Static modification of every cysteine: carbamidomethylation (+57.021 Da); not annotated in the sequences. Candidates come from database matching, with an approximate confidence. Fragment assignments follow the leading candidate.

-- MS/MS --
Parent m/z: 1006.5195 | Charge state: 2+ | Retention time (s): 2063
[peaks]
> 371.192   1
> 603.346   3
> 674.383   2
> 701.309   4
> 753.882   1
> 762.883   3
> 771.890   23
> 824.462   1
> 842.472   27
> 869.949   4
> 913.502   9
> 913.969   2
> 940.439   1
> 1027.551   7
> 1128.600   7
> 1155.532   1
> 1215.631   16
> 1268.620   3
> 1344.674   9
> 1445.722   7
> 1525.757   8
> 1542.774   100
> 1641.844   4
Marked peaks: b4 at 371.19 | y6 at 603.35 | y7 at 674.38 | y16-H2O++ at 762.88 | y16++ at 771.89 | y9-H2O at 824.46 | y9 at 842.47 | y18++ at 869.95 | y10 at 913.50 | y11 at 1027.55 | y12 at 1128.60 | y13 at 1215.63 | y14 at 1344.67 | y15 at 1445.72 | y16-NH3 at 1525.76 | y16 at 1542.77 | y17 at 1641.84
Peptide candidates: {"SVSPVPTESTNAPAAGSAIQK": 0.99}
Modifications: none; Calculated mass: 2011.0222 Da; Precursor mass error: +1.1 ppm; Matched intensity: 95%; Bonds covered: 12 of 20; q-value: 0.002; Taxon: Solanum tuberosum; Specificity: one end was not made by the enzyme; Order not shown by the fragments: S1-S3, P13-A14, G16-K21

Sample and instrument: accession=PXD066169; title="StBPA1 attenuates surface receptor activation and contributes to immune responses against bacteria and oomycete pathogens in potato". The sample analysed here came from Solanum tuberosum. Sample conditions: material: recombinant protein (GST-StBPA) in vitro kinase reaction; treatment: MBP-StBAK1 kinase domain. Peptides were generated by digestion with trypsin. MS instrument: Q Exactive.